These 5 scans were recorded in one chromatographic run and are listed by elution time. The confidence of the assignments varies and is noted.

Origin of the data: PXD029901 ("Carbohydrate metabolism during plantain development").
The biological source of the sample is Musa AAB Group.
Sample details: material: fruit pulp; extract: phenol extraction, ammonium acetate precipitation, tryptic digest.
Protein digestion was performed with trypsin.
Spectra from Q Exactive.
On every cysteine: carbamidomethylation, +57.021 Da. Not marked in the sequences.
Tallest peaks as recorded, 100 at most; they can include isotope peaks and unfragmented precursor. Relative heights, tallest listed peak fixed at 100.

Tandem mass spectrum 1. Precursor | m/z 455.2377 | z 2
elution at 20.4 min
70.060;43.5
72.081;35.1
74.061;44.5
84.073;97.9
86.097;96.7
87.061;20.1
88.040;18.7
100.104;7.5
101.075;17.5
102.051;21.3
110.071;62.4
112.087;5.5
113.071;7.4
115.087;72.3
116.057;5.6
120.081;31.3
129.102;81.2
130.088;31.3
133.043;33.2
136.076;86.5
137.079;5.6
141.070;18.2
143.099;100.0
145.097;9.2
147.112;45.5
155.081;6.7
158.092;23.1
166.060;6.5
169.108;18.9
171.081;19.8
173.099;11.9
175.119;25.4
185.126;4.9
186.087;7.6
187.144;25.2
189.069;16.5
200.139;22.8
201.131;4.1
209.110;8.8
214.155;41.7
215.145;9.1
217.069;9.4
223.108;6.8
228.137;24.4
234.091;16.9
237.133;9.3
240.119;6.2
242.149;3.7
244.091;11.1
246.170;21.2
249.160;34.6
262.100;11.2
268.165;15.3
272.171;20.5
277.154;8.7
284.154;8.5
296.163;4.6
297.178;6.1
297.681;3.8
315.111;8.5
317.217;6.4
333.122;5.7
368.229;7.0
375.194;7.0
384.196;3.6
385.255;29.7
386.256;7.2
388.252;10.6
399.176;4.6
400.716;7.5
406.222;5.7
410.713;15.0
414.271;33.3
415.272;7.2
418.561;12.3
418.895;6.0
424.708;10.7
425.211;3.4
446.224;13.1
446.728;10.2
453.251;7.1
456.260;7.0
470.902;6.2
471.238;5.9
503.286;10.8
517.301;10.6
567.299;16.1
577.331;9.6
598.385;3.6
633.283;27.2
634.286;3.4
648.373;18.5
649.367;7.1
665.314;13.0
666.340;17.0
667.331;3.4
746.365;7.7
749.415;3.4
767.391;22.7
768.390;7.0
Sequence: AATYDQIK [likely]; alternatively AASYEQIK [unlikely]
Different peptides fit this precursor.
Fragment ions for the leading candidate: 86.097 -> L/I immonium, 136.076 -> Y immonium, 129.102 -> y1-H2O, 115.087 -> a2, 147.112 -> y1, 74.061 -> T immonium, 130.088 -> y1-NH3, 767.391 -> y6, 88.040 -> D immonium, 666.340 -> y5, 410.713 -> y7-H2O²⁺, 446.224 -> parent-H2O²⁺, 503.286 -> y4, 388.252 -> y3, 446.728 -> parent-H2O²⁺ iso1, 768.390 -> y6 iso1, 375.194 -> y6-H2O²⁺, 137.079 -> Y immonium iso1, 384.196 -> y6²⁺

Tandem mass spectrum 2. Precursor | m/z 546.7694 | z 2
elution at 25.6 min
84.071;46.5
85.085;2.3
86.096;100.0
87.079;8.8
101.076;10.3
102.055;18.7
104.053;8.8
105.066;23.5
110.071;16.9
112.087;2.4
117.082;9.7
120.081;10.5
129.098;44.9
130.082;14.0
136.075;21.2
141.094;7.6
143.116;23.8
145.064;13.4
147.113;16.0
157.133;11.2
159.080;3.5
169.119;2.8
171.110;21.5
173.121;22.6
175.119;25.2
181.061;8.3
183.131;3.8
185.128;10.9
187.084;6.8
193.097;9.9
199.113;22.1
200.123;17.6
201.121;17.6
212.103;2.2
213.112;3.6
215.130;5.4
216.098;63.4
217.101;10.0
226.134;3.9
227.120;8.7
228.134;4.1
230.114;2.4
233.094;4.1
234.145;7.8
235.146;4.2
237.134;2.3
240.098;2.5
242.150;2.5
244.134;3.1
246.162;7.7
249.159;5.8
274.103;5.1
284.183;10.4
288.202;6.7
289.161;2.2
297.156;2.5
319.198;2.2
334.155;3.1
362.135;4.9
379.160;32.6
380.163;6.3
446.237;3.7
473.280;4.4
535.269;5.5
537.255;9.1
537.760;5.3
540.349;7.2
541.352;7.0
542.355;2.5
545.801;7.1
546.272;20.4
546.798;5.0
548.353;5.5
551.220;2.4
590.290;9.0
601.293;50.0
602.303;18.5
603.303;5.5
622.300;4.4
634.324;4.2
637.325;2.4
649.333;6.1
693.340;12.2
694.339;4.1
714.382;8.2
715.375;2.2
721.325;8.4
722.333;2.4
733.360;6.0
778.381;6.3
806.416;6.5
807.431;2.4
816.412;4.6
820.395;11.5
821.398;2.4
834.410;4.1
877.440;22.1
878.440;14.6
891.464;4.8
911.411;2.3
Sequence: SQYIPEEAR [probable]
Molecular formula: C47H73N13O17 | Monoisotopic mass: 1091.5247 Da | Precursor error: -0.4 ppm
Fragment ions: 86.096 -> L/I immonium, 216.098 -> b2, 601.293 -> y5, 379.160 -> b3, 175.119 -> y1, 877.440 -> y7, 136.075 -> Y immonium, 102.055 -> E immonium, 878.440 -> y7 iso1, 217.101 -> b2 iso1, 714.382 -> y6, 380.163 -> b3 iso1, 362.135 -> b3-NH3, 112.087 -> R-NH3 immonium

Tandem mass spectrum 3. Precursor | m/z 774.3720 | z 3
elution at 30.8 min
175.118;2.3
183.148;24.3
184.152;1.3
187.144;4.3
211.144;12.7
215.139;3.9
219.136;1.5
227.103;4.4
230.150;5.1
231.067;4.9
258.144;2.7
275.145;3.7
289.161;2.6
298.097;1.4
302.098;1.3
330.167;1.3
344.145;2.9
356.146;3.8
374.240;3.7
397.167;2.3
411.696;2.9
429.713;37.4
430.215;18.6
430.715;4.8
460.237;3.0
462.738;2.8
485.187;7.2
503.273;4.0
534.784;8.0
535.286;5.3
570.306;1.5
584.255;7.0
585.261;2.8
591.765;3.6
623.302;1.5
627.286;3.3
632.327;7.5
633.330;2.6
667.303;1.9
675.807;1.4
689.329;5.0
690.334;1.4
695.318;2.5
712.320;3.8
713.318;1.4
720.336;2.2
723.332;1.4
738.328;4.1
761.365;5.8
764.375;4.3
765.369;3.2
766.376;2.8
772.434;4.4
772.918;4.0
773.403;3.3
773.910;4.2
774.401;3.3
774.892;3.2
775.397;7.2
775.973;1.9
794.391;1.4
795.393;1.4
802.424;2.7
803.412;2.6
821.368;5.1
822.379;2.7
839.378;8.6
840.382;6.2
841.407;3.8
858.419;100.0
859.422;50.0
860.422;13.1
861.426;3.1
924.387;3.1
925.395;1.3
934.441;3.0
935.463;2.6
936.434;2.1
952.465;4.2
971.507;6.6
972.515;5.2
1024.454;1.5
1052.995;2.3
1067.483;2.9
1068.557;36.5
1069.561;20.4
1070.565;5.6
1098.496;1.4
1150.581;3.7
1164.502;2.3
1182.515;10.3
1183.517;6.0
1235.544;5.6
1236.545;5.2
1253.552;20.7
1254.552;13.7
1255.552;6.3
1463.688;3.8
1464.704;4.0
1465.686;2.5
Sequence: unassigned

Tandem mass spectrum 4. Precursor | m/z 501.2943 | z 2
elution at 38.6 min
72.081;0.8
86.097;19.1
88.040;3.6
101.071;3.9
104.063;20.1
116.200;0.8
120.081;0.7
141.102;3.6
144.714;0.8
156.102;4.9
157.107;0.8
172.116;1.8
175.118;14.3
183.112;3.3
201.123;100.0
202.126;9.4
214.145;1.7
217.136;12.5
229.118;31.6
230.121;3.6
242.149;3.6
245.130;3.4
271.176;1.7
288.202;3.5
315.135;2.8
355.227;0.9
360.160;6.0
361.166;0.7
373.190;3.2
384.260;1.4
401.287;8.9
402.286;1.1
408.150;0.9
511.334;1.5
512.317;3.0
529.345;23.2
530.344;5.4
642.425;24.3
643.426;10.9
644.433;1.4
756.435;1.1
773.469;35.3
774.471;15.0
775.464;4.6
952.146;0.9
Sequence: DIMLQLLR [confident]
Molecular formula: C44H80N12O12S | Monoisotopic mass: 1000.5739 Da | Precursor error: +0.1 ppm
Fragment ions: 201.123 -> a2, 773.469 -> y6, 229.118 -> b2, 642.425 -> y5, 529.345 -> y4, 86.097 -> L/I immonium, 774.471 -> y6 iso1, 175.118 -> y1, 217.136 -> int IM-CO, 643.426 -> y5 iso1, 202.126 -> a2 iso1, 401.287 -> y3, 360.160 -> b3, 530.344 -> y4 iso1, 101.071 -> Q immonium, 88.040 -> a1, 242.149 -> int LQ, 230.121 -> b2 iso1, 288.202 -> y2, 245.130 -> int IM, 373.190 -> int MLQ, 512.317 -> y4-NH3, 271.176 -> y2-NH3, 511.334 -> y4-H2O, 644.433 -> y5 iso2, 384.260 -> y3-NH3, 756.435 -> y6-NH3, 402.286 -> y3 iso1, 157.107 -> y1-H2O, 361.166 -> b3 iso1

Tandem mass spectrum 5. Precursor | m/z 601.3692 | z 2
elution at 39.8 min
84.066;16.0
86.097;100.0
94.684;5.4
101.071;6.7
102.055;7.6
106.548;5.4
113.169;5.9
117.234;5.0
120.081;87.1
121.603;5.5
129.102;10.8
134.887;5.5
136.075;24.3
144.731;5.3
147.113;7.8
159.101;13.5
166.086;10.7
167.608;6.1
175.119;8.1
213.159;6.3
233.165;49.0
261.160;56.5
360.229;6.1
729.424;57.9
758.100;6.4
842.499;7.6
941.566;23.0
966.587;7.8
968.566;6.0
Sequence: FLVLPSLLSGR [probable]
Molecular formula: C57H96N14O14 | Monoisotopic mass: 1200.7230 Da | Precursor error: +0.7 ppm
Fragment ions: 86.097 -> L/I immonium, 120.081 -> F immonium, 729.424 -> y7, 261.160 -> b2, 233.165 -> a2, 941.566 -> y9, 175.119 -> y1, 842.499 -> y8, 213.159 -> int LV, 360.229 -> b3